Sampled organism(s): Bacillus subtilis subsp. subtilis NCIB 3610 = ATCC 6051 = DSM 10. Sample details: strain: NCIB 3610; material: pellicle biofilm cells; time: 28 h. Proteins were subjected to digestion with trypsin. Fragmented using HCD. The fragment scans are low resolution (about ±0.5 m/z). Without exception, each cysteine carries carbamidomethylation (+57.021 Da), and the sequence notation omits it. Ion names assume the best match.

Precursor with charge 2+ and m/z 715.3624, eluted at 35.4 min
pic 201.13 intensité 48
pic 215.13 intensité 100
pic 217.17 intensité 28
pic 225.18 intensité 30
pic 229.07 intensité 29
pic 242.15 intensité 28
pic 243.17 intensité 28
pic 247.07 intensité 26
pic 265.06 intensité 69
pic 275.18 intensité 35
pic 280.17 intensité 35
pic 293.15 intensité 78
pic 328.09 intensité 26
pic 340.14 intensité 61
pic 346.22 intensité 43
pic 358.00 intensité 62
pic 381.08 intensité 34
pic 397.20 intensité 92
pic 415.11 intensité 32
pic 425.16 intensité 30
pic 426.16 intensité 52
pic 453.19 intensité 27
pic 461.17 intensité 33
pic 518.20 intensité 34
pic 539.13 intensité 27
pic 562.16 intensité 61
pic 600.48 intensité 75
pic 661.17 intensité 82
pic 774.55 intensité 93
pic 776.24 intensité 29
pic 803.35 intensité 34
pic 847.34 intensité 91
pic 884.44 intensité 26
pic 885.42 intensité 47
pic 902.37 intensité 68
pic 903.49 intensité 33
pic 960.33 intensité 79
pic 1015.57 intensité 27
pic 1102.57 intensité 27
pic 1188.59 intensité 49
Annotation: y2 (275.18) | y3 (346.22) | y4 (461.17) | y5 (562.16) | y6 (661.17) | y7 (774.55) | y8 (902.37) | y9 (1015.57) | y10 (1102.57) | y11++ (600.48) | b3 (328.09) | b4 (415.11) | y8-H2O (884.44) | b4-H2O (397.20) | y8 13C (903.49)
Assignment: DDPSIQIVTDAQK - almost certain, 99%
Formula: C60H100N16O24
Cleavages seen: 10 of 12
Species: Bacillus subtilis